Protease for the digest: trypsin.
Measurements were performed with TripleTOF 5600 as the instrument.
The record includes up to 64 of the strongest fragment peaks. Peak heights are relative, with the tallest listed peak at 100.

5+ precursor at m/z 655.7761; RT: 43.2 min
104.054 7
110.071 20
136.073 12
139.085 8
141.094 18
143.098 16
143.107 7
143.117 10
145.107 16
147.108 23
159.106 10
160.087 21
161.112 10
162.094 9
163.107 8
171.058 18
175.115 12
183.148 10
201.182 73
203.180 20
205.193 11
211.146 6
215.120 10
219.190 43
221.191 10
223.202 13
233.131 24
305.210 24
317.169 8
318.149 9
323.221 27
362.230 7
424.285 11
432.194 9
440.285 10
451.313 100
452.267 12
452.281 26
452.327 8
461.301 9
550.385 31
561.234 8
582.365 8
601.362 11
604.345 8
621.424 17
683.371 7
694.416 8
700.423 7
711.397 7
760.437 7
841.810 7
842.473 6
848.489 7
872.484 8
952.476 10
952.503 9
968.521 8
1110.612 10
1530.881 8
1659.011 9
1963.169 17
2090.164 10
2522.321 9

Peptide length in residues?
Number of residues: 20.

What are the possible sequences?
(itraq8)-FLEEEVRPLLK(itraq8)PYGNEMAVK(itraq8)
ID confidence: 0.99
Other candidates: n/a

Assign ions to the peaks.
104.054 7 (immonium M)
110.071 20 (?)
136.073 12 (immonium Y)
139.085 8 (?)
141.094 18 (?)
143.098 16 (?)
143.107 7 (?)
143.117 10 (?)
145.107 16 (?)
147.108 23 (?)
159.106 10 (?)
160.087 21 (?)
161.112 10 (?)
162.094 9 (?)
163.107 8 (?)
171.058 18 (?)
175.115 12 (?)
183.148 10 (?)
201.182 73 (?)
203.180 20 (?)
205.193 11 (?)
211.146 6 (?)
215.120 10 (?)
219.190 43 (?)
221.191 10 (?)
223.202 13 (?)
233.131 24 (?)
305.210 24 (intact tag)
317.169 8 (?)
318.149 9 (?)
323.221 27 (?)
362.230 7 (?)
424.285 11 (a1)
432.194 9 (?)
440.285 10 (?)
451.313 100 (y1)
452.267 12 (?)
452.281 26 (b1)
452.327 8 (?)
461.301 9 (?)
550.385 31 (y2)
561.234 8 (internal-PYGNE)
582.365 8 (?)
601.362 11 (?)
604.345 8 (b7++)
621.424 17 (y3)
683.371 7 (?)
694.416 8 (b3)
700.423 7 (?)
711.397 7 (?)
760.437 7 (?)
841.810 7 (b16+++)
842.473 6 (?)
848.489 7 (?)
872.484 8 (?)
952.476 10 (?)
952.503 9 (b5)
968.521 8 (?)
1110.612 10 (?)
1530.881 8 (b10)
1659.011 9 (?)
1963.169 17 (b11)
2090.164 10 (?)
2522.321 9 (?)

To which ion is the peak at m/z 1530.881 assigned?
The ion b10 accounts for m/z 1530.881: the first 10 residues (FLEEEVRPLL), charge 1+.

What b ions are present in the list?
b1, b3, b5, b7, b10, b11 and b16.

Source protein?
Adenylosuccinate lyase (Adsl, P54822), residues 460 to 479.